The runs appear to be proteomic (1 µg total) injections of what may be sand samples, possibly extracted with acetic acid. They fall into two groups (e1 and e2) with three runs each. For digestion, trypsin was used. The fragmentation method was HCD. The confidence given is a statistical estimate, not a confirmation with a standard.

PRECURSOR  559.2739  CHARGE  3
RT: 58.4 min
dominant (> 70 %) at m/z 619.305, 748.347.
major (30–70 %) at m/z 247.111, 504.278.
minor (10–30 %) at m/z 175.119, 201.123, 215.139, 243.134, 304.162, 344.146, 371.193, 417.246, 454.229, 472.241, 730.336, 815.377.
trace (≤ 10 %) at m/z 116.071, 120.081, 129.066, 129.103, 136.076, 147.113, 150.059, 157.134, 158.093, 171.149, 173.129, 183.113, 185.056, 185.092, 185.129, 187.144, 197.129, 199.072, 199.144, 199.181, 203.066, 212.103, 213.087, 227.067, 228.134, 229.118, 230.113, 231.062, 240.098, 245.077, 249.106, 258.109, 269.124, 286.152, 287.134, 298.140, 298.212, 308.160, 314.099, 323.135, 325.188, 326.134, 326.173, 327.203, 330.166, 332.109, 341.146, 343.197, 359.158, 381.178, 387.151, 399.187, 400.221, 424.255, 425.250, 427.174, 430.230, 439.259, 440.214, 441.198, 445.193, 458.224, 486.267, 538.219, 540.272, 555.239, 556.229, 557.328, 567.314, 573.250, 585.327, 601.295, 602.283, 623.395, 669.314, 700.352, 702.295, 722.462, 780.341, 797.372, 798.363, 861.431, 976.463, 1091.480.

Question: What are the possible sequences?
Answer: LEQTLDDLEDSLER
Probability: 0.99
Could also be: -

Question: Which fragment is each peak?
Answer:
158.093,y1-17
173.129,int(SL-28)
175.119,y1
183.113,int(SL-18)
185.056,int(DS-18)
201.123,int(SL)
203.066,int(DS)
212.103,int(QT-18)
215.139,a2
227.067,int(ED-18)
229.118,int(LD)
230.113,int(QT)
231.062,int(DD)
240.098,int(EQ-18)
243.134,b2
245.077,int(ED)
258.109,int(EQ)
286.152,y2-18
287.134,y2-17
304.162,y2
314.099,int(EDS-18)
330.166,int(TLD)
332.109,int(EDS)
341.146,int(EQT-18)
343.197,a3
344.146,int(LDD)
359.158,int(EQT)
371.193,b3
400.221,y3-17
417.246,y3
445.193,int(TLDD)
454.229,b4-18
458.224,int(QTLD)
472.241,b4
486.267,y4-18
504.278,y4
557.328,a5
567.314,b5-18
585.327,b5
601.295,y5-18
602.283,y5-17
619.305,y5
700.352,b6
730.336,y6-18
748.347,y6
797.372,b7-18
815.377,b7
861.431,y7
976.463,y8
1091.480,y9